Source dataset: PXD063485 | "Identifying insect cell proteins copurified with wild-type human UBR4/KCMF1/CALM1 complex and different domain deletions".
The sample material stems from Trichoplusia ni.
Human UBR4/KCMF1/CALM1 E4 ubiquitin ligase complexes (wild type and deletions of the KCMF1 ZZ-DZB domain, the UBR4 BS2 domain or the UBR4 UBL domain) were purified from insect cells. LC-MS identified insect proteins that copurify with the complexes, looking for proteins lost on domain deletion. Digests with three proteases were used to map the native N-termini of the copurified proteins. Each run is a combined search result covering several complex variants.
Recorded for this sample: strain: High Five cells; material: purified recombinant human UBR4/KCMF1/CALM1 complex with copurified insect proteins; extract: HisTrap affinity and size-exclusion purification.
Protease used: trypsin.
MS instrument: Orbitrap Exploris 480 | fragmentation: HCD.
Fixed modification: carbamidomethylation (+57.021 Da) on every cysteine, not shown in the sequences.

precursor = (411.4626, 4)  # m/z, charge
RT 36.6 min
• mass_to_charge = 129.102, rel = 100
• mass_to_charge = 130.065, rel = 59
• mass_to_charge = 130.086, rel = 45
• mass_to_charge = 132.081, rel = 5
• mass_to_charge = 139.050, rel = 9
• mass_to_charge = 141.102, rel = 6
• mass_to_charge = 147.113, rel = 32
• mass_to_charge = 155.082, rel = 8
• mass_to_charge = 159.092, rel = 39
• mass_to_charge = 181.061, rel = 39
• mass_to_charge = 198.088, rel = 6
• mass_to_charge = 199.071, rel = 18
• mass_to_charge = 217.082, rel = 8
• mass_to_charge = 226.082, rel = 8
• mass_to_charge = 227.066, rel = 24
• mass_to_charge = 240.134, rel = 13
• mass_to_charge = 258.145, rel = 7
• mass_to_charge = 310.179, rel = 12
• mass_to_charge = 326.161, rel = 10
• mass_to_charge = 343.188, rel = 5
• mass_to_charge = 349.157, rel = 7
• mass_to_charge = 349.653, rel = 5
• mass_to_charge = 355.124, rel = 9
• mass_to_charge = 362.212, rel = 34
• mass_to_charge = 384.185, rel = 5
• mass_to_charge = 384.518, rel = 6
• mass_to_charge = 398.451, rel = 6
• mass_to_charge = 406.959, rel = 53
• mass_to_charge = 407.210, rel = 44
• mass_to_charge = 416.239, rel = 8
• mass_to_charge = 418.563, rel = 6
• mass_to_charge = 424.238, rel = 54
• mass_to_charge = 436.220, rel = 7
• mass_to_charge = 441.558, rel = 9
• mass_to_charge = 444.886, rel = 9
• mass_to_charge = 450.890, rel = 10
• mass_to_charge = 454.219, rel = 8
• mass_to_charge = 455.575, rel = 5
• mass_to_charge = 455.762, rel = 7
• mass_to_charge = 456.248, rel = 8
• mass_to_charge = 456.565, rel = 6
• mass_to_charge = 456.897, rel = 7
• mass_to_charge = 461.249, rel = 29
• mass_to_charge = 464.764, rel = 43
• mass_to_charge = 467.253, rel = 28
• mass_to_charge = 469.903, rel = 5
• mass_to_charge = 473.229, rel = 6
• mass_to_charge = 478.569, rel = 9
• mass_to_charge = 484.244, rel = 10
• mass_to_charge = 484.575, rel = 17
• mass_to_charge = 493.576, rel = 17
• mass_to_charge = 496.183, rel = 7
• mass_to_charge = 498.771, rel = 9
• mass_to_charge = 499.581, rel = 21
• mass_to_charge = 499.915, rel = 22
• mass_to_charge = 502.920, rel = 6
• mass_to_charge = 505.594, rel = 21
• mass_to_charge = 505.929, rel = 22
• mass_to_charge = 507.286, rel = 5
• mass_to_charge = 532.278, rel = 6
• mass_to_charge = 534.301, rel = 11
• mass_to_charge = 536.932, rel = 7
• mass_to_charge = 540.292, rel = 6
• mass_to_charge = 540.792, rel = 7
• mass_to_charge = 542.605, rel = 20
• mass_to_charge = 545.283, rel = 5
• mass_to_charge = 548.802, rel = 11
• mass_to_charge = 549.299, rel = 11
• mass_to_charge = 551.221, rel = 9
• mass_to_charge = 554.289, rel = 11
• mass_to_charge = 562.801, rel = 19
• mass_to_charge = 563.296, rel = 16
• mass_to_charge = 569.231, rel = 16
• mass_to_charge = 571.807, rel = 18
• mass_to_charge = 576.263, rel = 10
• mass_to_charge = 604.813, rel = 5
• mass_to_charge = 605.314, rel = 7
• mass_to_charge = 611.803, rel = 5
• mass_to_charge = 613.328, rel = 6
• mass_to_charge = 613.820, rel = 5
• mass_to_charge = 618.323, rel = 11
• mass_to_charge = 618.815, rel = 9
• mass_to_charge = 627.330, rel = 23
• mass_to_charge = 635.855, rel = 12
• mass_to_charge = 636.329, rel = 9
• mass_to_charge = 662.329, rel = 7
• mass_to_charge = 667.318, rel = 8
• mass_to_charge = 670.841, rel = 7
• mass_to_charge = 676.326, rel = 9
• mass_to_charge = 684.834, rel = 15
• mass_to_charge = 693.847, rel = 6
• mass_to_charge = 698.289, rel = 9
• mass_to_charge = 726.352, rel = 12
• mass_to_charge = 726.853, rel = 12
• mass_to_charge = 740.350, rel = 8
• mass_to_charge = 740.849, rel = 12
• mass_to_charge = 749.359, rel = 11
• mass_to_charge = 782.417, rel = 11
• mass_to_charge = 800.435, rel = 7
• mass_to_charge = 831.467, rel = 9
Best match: QDEWRPAERVTQK
Match probability: 99%
PTMs: none; Elemental formula: C70H111N23O23; Precursor error: -0.6 ppm; Source protein: Titin isoform X1 (LOC113495447, A0A7E5VNR1); Residues whose order the peaks leave open: A7-T11
Fragment ions:
129.10 y(1)-H2O
424.24 y(10)^3
406.96 precursor-H2O^4
130.09 y(1)-NH3
407.21 precursor-NH3^4
464.76 y(8)^2
159.09 imm. W
362.21 y(9)^3
147.11 y(1)
467.25 y(11)^3
227.07 b(2)-NH3
499.92 b(12)^3 13C
505.93 y(12)^3 13C
499.58 b(12)^3
505.59 y(12)^3
684.83 b(11)^2
310.18 y(8)^3
635.86 y(10)^2
740.85 b(12)-NH3^2 13C
534.30 y(9)-NH3^2
576.26 b(9)-NH3^2
698.29 b(5)-NH3
831.47 y(7)
355.12 b(3)-H2O
676.33 b(11)-NH3^2
416.24 y(7)^2
740.35 b(12)-NH3^2
226.08 b(2)-H2O
456.25 y(8)-NH3^2
258.15 y(2)-NH3
456.90 b(11)^3
455.76 y(8)-H2O^2
349.16 b(5)-H2O^2
343.19 internal WR